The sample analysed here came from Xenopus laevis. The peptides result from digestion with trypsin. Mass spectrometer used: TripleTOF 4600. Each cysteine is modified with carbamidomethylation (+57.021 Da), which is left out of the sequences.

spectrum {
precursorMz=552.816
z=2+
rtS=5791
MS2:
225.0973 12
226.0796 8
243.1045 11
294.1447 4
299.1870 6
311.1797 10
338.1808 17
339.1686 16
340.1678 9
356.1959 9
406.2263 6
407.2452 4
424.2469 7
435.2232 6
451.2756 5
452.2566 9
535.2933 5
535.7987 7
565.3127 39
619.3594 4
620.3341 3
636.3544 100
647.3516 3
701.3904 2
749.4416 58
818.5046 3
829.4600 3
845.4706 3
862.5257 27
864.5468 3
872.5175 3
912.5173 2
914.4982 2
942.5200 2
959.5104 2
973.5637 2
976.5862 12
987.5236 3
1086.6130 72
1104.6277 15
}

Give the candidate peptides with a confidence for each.
QNLLANLYR (prob. 0.99)

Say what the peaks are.
225.10 = b2-18, 226.08 = b2-17, 243.10 = b2, 338.18 = y2, 339.17 = b3-17, 356.20 = b3, 451.28 = y3, 452.26 = b4-17, 565.31 = y4, 636.35 = y5, 749.44 = y6, 862.53 = y7, 912.52 = b8-18, 1104.63 = p